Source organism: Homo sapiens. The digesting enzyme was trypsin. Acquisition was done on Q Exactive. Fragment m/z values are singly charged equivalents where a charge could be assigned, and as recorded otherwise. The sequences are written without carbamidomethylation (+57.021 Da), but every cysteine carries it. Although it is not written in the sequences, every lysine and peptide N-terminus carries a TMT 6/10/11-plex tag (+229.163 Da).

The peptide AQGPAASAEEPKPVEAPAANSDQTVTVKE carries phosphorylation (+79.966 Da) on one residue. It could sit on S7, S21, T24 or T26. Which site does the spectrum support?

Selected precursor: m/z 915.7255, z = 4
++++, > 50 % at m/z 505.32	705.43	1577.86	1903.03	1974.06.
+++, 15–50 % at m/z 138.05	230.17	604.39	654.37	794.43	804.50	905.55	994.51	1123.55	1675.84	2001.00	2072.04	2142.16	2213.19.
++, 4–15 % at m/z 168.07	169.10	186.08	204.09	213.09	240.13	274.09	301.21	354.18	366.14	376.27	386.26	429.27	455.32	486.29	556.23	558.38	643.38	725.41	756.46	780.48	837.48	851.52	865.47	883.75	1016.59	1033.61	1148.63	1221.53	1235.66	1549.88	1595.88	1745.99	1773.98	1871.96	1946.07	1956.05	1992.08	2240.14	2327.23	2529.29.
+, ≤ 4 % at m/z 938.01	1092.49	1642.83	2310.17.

Supporting ion data: b12 at 1675.84, b15 at 2001.00 and b16 at 2072.04. Fit: S7, not S21. Fits S7, not T24: y6 at 905.55, b12 at 1675.84 and b16 at 2072.04. Modification at S7 explains y4 at 705.43, y5 at 804.50 and b16 at 2072.04; modification at T26 does not. With the modification at S7, the peptide reads AQGPAAS[Phospho]AEEPKPVEAPAANSDQTVTVKE.

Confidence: 99%
Assignments:
169.10 → internal PA
230.17 → tag ion
240.13 → internal PAA
301.21 → b1
354.18 → internal QGPA
429.27 → b2
455.32 → internal PK
486.29 → b3
505.32 → y2
556.23 → internal PAANSD
558.38 → internal TVK
604.39 → y3
654.37 → b5
705.43 → y4
725.41 → b6
780.48 → internal PKPVE
794.43 → b7-H3PO4
804.50 → y5
851.52 → internal PKPVEA
865.47 → b8-H3PO4
905.55 → y6
994.51 → b9-H3PO4
1016.59 → y7-NH3
1033.61 → y7
1092.49 → b9
1123.55 → b10-H3PO4
1148.63 → y8
1221.53 → b10
1235.66 → y9
1577.86 → b12-H3PO4
1642.83 → y14-NH3
1675.84 → b12
1773.98 → b14-H3PO4
1871.96 → b14
1903.03 → b15-H3PO4
1974.06 → b16-H3PO4
2001.00 → b15
2072.04 → b16
2142.16 → b18-H3PO4
2213.19 → b19-H3PO4
2240.14 → b18
2327.23 → b20-H3PO4
2529.29 → b22-H3PO4